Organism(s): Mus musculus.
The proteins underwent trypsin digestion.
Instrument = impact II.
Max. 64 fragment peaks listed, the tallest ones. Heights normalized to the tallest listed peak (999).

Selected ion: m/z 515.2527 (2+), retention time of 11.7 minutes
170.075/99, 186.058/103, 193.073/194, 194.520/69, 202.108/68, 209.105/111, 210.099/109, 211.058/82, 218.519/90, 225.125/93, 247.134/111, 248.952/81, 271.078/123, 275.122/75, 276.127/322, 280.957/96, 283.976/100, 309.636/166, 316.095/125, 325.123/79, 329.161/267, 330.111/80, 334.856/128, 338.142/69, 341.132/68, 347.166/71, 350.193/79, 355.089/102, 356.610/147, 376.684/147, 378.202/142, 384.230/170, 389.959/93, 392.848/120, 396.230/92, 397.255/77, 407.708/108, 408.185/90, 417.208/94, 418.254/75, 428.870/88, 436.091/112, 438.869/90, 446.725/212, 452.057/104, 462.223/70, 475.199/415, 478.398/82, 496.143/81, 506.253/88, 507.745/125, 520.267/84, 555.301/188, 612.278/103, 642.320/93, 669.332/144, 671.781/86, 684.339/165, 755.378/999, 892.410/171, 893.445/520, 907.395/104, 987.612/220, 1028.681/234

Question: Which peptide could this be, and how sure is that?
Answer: HHAEHSVGR - highly likely, 95%

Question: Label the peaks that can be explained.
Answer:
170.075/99 n/a, 186.058/103 n/a, 193.073/194 n/a, 194.520/69 n/a, 202.108/68 n/a, 209.105/111 n/a, 210.099/109 n/a, 211.058/82 n/a, 218.519/90 n/a, 225.125/93 n/a, 247.134/111 a2, 248.952/81 n/a, 271.078/123 n/a, 275.122/75 b2, 276.127/322 n/a, 280.957/96 n/a, 283.976/100 n/a, 309.636/166 n/a, 316.095/125 n/a, 325.123/79 n/a, 329.161/267 n/a, 330.111/80 n/a, 334.856/128 n/a, 338.142/69 int(HAE), 341.132/68 n/a, 347.166/71 n/a, 350.193/79 n/a, 355.089/102 n/a, 356.610/147 n/a, 376.684/147 n/a, 378.202/142 n/a, 384.230/170 n/a, 389.959/93 n/a, 392.848/120 n/a, 396.230/92 n/a, 397.255/77 n/a, 407.708/108 n/a, 408.185/90 n/a, 417.208/94 n/a, 418.254/75 n/a, 428.870/88 n/a, 436.091/112 n/a, 438.869/90 n/a, 446.725/212 y8 2+, 452.057/104 n/a, 462.223/70 n/a, 475.199/415 b4, 478.398/82 n/a, 496.143/81 n/a, 506.253/88 precursor-H2O 2+, 507.745/125 n/a, 520.267/84 n/a, 555.301/188 y5, 612.278/103 n/a, 642.320/93 n/a, 669.332/144 n/a, 671.781/86 n/a, 684.339/165 y6, 755.378/999 y7, 892.410/171 n/a, 893.445/520 n/a, 907.395/104 n/a, 987.612/220 n/a, 1028.681/234 n/a

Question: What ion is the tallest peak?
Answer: The signal at m/z 755.378 corresponds to y7, namely the last 7 residues (AEHSVGR), charge 1+.

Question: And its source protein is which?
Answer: Fibronectin (Fn1, P11276), residues 1482 to 1490.